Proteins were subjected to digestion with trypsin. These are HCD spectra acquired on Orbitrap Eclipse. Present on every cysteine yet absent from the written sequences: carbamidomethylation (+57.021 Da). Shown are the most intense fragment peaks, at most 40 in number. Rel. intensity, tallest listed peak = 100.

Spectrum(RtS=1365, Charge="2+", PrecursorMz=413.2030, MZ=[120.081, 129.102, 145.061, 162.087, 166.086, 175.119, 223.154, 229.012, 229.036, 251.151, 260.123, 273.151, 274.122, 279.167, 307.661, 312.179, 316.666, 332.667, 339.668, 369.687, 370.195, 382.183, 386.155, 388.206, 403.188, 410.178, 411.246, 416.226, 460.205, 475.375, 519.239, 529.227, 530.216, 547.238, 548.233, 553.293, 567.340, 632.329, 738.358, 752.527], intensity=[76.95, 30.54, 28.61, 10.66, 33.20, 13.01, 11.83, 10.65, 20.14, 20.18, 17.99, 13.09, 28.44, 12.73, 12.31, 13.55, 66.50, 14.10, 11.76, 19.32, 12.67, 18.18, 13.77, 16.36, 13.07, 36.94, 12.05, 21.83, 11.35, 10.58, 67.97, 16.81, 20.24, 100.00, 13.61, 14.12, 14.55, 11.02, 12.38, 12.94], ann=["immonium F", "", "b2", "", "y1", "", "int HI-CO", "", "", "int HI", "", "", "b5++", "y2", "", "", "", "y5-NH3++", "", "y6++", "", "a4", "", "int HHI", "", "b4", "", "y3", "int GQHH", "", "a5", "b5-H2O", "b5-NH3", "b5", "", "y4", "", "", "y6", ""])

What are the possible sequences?
SGQHHIF - 99%